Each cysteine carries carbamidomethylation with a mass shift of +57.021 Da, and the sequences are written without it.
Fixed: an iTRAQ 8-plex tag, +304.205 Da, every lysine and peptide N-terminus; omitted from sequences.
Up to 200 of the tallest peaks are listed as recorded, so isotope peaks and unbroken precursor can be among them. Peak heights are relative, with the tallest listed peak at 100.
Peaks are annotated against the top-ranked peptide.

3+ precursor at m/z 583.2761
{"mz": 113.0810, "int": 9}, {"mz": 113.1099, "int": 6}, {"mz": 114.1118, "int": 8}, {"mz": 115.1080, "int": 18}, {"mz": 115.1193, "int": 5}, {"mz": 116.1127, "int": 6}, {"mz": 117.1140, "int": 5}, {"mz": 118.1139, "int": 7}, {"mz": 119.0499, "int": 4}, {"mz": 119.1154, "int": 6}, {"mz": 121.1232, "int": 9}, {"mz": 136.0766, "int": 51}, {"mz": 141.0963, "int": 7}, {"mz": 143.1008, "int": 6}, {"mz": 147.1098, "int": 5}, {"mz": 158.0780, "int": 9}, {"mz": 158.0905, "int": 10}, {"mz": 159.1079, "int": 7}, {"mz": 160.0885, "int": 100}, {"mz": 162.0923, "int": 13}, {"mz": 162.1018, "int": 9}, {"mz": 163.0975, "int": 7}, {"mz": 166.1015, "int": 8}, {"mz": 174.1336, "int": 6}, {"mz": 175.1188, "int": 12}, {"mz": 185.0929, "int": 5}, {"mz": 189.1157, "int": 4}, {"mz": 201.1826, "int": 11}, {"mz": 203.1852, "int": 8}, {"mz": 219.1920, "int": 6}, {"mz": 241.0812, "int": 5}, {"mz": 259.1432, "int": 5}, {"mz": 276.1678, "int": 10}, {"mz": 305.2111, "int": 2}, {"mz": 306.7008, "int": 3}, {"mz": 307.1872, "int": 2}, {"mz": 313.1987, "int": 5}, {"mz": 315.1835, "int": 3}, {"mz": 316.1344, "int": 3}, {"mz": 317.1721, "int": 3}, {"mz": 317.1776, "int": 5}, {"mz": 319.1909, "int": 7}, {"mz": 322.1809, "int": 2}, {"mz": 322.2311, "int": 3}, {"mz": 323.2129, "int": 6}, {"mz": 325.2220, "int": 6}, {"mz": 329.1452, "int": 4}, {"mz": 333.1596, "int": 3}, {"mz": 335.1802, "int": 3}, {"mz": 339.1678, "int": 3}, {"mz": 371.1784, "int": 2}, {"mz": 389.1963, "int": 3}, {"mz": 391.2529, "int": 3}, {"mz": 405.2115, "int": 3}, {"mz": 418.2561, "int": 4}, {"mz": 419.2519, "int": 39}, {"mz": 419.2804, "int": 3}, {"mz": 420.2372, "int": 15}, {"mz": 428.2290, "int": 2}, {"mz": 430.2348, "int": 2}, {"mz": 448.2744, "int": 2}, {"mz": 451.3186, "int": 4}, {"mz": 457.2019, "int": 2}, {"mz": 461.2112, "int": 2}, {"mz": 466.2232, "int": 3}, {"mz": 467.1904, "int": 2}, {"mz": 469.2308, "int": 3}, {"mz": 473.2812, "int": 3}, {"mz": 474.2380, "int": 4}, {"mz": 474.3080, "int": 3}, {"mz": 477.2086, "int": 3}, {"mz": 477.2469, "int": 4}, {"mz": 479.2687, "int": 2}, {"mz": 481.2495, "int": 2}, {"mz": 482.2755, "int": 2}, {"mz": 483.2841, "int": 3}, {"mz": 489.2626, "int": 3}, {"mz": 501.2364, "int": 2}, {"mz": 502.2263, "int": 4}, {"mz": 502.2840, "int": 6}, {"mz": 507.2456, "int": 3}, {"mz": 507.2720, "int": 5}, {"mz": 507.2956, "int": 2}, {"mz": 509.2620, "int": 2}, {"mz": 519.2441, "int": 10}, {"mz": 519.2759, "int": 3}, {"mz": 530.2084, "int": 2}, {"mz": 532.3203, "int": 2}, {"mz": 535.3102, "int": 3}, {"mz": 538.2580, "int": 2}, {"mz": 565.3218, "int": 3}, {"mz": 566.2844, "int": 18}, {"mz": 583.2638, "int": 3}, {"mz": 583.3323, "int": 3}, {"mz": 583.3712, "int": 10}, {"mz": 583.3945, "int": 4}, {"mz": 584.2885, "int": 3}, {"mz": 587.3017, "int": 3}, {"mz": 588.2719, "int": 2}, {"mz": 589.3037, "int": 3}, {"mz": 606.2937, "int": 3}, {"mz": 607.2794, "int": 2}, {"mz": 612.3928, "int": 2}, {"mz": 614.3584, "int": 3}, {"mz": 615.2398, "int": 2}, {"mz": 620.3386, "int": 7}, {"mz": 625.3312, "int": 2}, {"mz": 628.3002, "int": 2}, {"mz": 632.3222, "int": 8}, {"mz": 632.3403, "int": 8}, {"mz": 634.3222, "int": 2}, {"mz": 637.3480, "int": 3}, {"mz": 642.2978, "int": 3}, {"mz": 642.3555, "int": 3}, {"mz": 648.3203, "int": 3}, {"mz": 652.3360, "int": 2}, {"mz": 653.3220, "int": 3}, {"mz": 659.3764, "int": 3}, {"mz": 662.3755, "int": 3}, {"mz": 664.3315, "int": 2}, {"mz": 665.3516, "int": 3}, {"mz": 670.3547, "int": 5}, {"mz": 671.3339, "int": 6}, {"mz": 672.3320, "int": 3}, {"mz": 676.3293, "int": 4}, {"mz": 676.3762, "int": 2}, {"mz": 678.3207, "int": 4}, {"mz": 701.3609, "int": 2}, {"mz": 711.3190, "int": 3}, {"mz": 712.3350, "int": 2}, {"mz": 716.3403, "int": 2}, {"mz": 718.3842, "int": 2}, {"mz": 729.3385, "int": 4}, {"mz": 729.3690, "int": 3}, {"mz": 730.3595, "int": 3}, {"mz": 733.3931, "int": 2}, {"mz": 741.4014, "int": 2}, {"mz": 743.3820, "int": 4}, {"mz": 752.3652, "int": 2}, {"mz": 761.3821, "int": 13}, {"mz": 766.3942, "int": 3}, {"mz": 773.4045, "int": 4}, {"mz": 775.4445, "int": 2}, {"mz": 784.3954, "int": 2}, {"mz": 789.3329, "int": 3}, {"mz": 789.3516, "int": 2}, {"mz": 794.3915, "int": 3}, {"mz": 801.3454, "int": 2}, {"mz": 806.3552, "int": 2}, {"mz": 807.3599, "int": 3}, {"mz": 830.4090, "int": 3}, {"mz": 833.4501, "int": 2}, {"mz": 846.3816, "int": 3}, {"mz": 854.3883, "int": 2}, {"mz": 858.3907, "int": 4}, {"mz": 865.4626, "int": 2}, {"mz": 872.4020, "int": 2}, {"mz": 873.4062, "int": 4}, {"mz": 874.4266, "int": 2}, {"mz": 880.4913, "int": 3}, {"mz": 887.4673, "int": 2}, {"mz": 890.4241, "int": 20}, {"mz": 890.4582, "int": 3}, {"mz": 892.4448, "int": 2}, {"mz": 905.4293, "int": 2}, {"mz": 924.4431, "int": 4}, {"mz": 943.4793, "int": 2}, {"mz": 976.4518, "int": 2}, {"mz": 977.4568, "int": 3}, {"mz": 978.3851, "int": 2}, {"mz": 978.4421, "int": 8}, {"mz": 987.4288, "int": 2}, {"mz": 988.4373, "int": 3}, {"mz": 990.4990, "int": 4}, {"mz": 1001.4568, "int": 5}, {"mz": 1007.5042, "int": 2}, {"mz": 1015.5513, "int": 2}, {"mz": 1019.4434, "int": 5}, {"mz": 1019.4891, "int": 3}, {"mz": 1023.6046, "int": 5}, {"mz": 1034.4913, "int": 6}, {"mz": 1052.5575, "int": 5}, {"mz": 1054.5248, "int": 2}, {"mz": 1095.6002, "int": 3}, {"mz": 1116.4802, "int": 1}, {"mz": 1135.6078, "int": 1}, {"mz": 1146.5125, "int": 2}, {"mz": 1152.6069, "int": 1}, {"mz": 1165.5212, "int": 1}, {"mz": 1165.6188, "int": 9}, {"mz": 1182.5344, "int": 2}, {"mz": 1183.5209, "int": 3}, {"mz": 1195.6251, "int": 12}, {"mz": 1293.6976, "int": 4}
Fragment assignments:
  113.1099 reporter
  114.1118 reporter
  115.1080 reporter
  115.1193 reporter
  116.1127 reporter
  117.1140 reporter
  118.1139 reporter
  119.1154 reporter
  136.0766 immonium Y
  158.0905 y1-NH3
  175.1188 y1
  259.1432 y2-NH3
  276.1678 y2
  305.2111 cleaved tag
  391.2529 a1
  405.2115 y3
  419.2519 b1
  501.2364 y4-H2O
  502.2263 y4-NH3
  519.2441 y4
  566.2844 b2
  632.3403 y5
  701.3609 a3
  712.3350 b3-NH3
  729.3690 b3
  743.3820 y6-H2O
  761.3821 y6
  858.3907 b4
  872.4020 y7-H2O
  873.4062 y7-NH3
  890.4241 y7
  987.4288 b5
  1001.4568 y8-H2O
  1116.4802 b6
  1165.5212 y9-NH3
  1182.5344 y9
Likeliest peptide: NM[+15.9949]YEEEINETR
Match probability: 99%
PTMs: oxidation on M2
Calculated mass: 1746.8037 Da
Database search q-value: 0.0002
Protein's organism: Mus musculus
Measured neutral mass: 1746.806 Da

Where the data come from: Species of origin: Mus musculus. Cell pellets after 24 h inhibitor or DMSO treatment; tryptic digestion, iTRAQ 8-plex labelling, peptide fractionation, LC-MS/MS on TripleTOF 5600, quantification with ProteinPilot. The sample: material: cultured fibroblast cells; time: 24 h treatment; medium: DMEM with 10% fetal bovine serum; mixed in run: normal NIH-3T3 and Ras-transformed NIH-3T3 cells treated with vehicle (DMSO), geldanamycin, PU-H71 or pochoxime A. Protein digestion was performed with trypsin. The instrument was TripleTOF 5600.